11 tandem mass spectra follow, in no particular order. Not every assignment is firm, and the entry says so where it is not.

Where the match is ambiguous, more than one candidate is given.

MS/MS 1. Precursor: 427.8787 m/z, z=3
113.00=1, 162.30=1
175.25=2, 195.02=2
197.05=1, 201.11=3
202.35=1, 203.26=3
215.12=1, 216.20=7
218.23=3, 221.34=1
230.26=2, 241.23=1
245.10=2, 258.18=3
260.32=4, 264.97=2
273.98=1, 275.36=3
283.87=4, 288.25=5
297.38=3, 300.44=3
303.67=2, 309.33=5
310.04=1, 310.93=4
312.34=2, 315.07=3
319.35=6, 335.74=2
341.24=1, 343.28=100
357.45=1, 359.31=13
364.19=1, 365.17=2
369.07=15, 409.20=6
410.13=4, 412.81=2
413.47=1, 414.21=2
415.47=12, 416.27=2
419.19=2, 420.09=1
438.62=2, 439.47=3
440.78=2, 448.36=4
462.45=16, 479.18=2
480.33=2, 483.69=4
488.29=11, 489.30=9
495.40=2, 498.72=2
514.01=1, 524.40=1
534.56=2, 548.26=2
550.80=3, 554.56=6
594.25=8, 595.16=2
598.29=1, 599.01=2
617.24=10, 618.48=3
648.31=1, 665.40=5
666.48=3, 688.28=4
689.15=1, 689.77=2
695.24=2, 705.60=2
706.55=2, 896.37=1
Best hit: unidentified

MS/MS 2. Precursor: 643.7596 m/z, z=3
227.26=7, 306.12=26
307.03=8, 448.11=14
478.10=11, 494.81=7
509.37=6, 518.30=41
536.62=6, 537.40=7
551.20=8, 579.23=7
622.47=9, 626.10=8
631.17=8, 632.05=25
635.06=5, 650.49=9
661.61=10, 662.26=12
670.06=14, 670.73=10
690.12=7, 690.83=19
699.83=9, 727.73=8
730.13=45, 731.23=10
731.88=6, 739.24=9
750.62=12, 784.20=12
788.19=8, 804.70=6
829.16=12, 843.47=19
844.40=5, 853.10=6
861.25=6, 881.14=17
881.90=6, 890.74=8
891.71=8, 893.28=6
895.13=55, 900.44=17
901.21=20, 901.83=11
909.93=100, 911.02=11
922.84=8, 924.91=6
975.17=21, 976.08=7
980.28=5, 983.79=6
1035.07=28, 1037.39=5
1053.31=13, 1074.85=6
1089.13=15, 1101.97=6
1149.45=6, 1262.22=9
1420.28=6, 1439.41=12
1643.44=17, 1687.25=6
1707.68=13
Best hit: unknown

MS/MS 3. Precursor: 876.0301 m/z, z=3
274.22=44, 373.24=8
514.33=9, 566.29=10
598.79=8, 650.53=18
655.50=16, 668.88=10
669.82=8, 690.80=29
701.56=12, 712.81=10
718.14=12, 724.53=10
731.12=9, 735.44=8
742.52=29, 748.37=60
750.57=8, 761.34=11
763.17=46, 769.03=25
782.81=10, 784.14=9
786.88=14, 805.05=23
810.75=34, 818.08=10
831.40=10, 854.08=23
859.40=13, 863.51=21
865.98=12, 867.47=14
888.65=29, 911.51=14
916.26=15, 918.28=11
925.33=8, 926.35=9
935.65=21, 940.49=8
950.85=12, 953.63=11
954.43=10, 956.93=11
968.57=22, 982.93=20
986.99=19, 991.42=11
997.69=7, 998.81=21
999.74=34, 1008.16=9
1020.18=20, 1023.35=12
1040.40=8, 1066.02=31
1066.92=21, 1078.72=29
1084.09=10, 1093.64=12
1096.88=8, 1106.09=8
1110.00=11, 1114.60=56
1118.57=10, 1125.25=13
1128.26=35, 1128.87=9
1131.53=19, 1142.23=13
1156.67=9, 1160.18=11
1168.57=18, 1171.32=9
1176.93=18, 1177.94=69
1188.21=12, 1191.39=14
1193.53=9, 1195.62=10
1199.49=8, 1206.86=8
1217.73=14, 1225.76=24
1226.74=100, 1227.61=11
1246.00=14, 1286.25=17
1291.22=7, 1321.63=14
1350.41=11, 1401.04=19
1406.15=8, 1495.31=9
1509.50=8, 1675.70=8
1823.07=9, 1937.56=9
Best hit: SVLVDDFGNAIDS(+79.97)DM(+15.99)ES(+79.97)GPQVVR - 0.98
Ion assignments: 1226.74 is b22++, 1177.94 is b22-H3PO4++, 748.37 is y12++, 1114.60 is y19++, 274.22 is y2, 1128.26 is b21-H3PO4++, 999.74 is y17++, 1078.72 is b20-H3PO4++, 690.80 is y11++, 805.05 is y13++, 854.08 is b16-H3PO4++, 1131.53 is b11, 1176.93 is b21++, 655.50 is y6, 1118.57 is b20-H2O++, 724.53 is y7-H3PO4, 566.29 is b11++, 514.33 is b5, 926.35 is y16++, 1008.16 is y18-H3PO4++, 1675.70 is b15, 373.24 is y3

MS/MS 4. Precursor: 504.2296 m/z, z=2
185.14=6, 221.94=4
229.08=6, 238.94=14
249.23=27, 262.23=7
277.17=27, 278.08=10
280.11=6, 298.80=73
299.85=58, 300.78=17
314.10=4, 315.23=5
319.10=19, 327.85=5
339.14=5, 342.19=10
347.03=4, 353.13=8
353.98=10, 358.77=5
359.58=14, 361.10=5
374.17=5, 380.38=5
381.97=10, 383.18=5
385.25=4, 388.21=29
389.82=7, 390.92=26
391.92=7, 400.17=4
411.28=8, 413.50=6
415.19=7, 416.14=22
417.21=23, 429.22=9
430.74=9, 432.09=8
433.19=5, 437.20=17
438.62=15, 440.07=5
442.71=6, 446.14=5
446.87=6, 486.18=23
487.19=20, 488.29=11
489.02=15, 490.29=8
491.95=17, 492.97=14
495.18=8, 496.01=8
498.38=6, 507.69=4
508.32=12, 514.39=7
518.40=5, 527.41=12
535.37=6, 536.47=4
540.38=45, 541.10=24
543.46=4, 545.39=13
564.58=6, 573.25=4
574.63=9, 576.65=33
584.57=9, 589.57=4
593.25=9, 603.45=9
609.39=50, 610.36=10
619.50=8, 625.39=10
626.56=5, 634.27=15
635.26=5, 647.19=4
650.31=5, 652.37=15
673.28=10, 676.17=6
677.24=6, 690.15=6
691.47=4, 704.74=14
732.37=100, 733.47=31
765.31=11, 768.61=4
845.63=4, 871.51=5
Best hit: none found

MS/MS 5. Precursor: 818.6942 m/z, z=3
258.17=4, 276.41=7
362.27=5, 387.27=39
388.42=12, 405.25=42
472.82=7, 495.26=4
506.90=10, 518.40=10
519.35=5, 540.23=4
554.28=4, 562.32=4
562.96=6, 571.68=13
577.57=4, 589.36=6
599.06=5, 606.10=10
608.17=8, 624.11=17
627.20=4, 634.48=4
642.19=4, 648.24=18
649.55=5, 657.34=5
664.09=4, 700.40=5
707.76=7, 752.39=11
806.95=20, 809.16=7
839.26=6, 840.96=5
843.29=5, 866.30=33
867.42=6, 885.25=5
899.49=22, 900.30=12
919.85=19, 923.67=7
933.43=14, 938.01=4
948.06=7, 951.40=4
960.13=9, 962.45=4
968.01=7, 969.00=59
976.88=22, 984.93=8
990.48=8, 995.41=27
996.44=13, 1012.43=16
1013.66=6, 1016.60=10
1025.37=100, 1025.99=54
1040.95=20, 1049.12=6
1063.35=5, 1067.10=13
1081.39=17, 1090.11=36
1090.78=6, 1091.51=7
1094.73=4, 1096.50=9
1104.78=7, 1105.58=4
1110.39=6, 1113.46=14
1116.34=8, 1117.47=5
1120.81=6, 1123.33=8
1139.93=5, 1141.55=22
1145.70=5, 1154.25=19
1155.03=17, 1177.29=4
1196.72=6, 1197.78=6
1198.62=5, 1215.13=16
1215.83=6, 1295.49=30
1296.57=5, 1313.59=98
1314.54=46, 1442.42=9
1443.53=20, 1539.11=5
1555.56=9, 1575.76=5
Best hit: unidentified

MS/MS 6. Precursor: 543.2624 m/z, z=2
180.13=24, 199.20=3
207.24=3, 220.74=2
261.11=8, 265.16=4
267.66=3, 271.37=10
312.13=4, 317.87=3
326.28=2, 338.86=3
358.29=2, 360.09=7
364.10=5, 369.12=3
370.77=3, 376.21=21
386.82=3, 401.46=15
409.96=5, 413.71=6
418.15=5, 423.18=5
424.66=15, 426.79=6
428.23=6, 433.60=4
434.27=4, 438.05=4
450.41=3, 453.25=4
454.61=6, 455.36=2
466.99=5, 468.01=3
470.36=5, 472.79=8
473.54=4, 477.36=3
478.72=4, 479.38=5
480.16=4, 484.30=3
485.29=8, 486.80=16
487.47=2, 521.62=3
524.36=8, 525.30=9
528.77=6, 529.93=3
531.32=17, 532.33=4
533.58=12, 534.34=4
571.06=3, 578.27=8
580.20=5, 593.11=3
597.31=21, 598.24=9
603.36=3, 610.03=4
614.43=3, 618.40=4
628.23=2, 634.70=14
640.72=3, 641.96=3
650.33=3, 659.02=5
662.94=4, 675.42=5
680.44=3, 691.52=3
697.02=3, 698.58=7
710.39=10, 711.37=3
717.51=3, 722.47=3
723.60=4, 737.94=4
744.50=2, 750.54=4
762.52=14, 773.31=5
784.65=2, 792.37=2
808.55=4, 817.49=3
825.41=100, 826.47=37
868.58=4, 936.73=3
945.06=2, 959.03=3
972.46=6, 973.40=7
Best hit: IM(+15.99)DISSFEK - 0.65; else another sequence or form - 0.35
Ion assignments: 825.41 is y7, 826.47 is y7 iso1, 597.31 is y5, 376.21 is b3, 486.80 is y8++, 710.39 is y6, 598.24 is y5 iso1, 261.11 is b2, 972.46 is y8, 423.18 is y3, 711.37 is y6 iso1, 792.37 is b7-H2O

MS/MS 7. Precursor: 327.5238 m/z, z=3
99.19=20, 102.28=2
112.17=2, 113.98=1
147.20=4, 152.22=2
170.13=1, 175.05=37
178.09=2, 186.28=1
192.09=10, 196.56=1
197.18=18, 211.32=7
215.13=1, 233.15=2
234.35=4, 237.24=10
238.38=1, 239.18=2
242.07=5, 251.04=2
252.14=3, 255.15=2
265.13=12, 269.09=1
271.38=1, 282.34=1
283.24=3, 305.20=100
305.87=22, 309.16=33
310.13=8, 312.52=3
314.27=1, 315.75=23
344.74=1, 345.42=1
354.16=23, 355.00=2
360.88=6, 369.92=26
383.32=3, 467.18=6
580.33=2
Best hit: not identified

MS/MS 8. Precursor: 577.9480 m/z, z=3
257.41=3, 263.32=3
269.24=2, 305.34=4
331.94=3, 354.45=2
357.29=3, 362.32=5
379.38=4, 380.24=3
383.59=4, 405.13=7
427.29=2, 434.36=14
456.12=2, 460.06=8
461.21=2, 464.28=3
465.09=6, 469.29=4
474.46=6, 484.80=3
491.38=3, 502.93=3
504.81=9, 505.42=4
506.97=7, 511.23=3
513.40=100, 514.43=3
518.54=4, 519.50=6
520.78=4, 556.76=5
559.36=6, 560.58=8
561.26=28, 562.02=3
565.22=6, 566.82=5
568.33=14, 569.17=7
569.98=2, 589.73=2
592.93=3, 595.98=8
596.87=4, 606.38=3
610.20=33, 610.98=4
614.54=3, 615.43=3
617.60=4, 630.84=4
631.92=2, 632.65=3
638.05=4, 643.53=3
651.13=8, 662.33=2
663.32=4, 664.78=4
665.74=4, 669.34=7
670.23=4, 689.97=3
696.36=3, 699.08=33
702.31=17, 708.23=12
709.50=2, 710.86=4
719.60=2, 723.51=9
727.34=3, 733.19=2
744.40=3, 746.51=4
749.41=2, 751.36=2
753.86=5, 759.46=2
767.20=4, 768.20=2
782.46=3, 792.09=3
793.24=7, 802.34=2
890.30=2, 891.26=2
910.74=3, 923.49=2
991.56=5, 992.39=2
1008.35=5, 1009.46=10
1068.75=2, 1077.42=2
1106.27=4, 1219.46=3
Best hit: none found

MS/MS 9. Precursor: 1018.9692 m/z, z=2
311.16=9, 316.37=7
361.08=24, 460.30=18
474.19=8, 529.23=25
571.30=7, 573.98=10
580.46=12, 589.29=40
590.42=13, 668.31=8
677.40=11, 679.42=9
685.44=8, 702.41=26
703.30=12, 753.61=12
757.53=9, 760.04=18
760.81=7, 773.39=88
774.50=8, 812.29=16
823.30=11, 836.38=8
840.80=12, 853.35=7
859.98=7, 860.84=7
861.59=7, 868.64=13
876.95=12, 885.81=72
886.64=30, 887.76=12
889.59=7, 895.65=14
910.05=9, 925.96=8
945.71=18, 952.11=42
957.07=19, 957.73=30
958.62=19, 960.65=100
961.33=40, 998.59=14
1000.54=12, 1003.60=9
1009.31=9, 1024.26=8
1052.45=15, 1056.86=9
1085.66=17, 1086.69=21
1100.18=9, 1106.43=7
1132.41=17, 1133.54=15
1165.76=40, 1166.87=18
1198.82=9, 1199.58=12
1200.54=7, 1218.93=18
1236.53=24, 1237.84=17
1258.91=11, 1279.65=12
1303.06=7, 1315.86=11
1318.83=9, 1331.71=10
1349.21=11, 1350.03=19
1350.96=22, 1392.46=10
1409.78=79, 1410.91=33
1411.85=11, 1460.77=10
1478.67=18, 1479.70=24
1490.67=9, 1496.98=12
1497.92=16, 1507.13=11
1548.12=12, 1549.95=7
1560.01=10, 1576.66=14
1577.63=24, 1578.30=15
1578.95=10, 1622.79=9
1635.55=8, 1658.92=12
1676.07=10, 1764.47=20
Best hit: VGEGVT(+79.97)KEAQAIFES(+79.97)LAK - 0.65; else another sequence or form - 0.35
Ion assignments: 960.65 is y17-H2O++, 1165.76 is b12-H3PO4, 1086.69 is y9, 1166.87 is b12-H3PO4 iso1, 1497.92 is y13-H3PO4, 757.53 is y6-NH3, 861.59 is b16-H3PO4++, 853.35 is b9-H3PO4

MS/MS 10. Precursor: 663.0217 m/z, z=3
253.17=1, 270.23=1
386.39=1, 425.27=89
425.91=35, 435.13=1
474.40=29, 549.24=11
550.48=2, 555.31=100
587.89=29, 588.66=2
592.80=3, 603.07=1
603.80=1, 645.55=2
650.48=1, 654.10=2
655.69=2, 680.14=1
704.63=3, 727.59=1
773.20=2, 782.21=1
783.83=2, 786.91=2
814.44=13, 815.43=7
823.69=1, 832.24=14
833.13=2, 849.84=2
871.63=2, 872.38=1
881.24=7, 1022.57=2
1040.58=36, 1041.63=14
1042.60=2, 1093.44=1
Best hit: LLPGTFKPADLRPPS(+79.97)AAR - 0.80; else another sequence or form - 0.20
Ion assignments: 555.31 is y15+++ or y16-H3PO4+++, 425.27 is y8-H3PO4++, 1040.58 is b10, 474.40 is y8++, 587.89 is y16+++, 1041.63 is b10 iso1, 832.24 is y16-H3PO4++ or y15++, 881.24 is y16++, 592.80 is y17-H3PO4+++, 704.63 is y13-H3PO4++, 783.83 is y15-H3PO4++, 871.63 is b16++, 1022.57 is b10-H2O, 786.91 is b15-H3PO4++

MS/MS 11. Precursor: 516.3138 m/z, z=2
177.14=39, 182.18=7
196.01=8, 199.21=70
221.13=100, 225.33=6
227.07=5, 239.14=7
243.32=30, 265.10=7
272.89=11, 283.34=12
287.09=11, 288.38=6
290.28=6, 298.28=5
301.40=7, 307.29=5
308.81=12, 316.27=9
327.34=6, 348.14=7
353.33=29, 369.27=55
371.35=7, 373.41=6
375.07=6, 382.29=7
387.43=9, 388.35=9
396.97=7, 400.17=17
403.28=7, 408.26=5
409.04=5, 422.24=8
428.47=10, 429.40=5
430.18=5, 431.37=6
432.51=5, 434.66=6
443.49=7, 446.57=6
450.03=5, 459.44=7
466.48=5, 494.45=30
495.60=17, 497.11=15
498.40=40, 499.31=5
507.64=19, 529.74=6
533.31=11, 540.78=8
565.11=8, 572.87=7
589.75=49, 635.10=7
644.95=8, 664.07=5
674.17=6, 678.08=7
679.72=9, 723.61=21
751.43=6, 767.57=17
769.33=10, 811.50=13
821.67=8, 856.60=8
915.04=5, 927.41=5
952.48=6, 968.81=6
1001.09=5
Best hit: unassigned

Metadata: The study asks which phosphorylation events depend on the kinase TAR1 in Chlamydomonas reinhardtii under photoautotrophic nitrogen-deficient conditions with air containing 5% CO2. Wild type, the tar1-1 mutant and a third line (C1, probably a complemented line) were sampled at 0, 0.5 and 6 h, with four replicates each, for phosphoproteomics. Phosphopeptide-enriched digests of Chlamydomonas cells analysed by LC-MS/MS on an LTQ Orbitrap. Proteins were digested with trypsin. The instrument in this experiment was LTQ Orbitrap. Fragments were measured at unit resolution, so match them within 0.5 m/z.